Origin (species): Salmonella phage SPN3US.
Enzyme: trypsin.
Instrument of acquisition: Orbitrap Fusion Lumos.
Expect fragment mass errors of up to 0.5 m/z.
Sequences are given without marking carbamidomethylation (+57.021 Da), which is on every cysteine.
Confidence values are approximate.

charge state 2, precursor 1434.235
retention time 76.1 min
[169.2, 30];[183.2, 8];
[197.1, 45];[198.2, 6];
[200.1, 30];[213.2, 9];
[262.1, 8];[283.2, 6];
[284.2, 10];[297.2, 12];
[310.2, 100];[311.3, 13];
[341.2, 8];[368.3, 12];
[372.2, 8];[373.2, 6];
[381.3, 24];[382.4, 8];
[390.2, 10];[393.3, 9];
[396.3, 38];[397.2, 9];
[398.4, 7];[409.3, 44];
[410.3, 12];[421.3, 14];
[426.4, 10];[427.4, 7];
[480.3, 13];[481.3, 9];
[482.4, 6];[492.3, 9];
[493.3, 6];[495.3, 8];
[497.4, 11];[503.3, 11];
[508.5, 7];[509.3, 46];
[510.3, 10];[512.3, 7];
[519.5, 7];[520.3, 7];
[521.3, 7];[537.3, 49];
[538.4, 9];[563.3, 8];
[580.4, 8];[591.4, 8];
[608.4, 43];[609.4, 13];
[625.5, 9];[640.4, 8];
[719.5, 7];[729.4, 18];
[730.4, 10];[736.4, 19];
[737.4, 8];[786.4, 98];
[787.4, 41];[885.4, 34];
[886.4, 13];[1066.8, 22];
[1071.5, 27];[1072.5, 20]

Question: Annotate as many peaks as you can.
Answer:
262.1: y2 +DK
390.2: y3 +Q
503.3: y4 +I
729.4: y6 +PE
786.4: y7 +G
885.4: y8 +V
1071.5: y9 +W
1066.8: y20^2
200.1: b2 +AQ
297.2: b3 +P
396.3: b4 +V
509.3: b5 +L
608.4: b6 +V
736.4: b7 +Q
372.2: y3-H2O
183.2: b2-NH3
492.3: b5-NH3
591.4: b6-NH3
719.5: b7-NH3
368.3: a4
580.4: a6
397.2: b4 M+1
510.3: b5 M+1
609.4: b6 M+1
730.4: y6 M+1
787.4: y7 M+1
886.4: y8 M+1
1072.5: y9 M+1

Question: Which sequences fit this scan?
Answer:
1. AQPVLVQPGQTGAM(ox)TSTLWVGPEIQDK [99%]

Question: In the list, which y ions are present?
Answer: y2, y3, y4, y6, y7, y8, y9 and y20.